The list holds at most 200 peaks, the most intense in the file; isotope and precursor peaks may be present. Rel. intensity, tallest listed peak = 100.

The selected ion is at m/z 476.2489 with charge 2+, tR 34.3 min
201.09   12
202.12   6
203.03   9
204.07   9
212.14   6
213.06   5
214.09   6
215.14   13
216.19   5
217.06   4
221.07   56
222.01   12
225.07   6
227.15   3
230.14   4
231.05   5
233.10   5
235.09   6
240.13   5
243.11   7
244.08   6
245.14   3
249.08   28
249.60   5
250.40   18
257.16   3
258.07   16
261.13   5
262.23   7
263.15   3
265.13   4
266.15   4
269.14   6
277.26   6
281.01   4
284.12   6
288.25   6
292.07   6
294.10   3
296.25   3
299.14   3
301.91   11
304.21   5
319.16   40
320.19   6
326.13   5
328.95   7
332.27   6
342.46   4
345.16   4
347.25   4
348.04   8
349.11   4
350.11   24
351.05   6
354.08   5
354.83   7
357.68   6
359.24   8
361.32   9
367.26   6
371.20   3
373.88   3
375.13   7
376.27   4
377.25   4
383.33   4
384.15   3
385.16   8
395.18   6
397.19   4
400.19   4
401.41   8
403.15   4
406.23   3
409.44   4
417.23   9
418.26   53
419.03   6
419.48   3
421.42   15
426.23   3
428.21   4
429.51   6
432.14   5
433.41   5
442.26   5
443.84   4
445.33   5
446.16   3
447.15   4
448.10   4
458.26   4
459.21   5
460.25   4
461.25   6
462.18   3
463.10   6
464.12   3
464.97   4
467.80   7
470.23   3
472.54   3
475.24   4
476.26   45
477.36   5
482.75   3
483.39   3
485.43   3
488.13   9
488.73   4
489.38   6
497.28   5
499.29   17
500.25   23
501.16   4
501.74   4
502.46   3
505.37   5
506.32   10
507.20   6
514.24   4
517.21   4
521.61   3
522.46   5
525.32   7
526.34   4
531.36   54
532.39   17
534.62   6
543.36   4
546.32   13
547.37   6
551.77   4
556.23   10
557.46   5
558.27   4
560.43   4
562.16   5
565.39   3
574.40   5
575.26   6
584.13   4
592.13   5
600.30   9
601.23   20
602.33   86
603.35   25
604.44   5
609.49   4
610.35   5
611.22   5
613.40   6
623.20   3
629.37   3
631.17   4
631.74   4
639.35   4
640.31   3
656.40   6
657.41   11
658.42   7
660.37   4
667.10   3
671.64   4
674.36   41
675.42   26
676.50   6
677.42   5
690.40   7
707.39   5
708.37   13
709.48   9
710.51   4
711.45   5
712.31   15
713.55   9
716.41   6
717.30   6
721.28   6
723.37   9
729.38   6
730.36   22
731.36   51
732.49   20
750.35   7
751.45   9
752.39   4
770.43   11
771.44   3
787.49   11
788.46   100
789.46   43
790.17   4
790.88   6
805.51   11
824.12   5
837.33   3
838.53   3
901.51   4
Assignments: y2 +SR 262.23; y3 +G 319.16; y4 +V 418.26; y5 +L 531.36; y6 +A 602.33; y6^2 301.91; y7 +E 731.36; y8 +G 788.46; b2 +YG 221.07; b3 +E 350.11; y8-18 770.43; b2-18 203.03; b3+i 351.05; y5+i 532.39; y6+i 603.35; y7+i 732.49; y8+i 789.46
Peptide call: YGEALVGSR (secure)
Formula: C41H66N12O14
Theoretical neutral mass: 950.4821 Da
Error: +1.2 ppm
Backbone bonds with an ion: 7 of 8
Precursor neutral mass: 950.483 Da

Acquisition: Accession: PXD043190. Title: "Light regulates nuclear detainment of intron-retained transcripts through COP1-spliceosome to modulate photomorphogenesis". The biological source of the sample is Arabidopsis thaliana. Conditions of this sample: genotype: DCS6 overexpression (YFP tag); treatment: immunoprecipitation bait DCS6 (YFP tag). Digest: trypsin. Mass spectrometer Orbitrap Fusion, fragmentation HCD. Expect fragment mass errors of up to 0.5 m/z.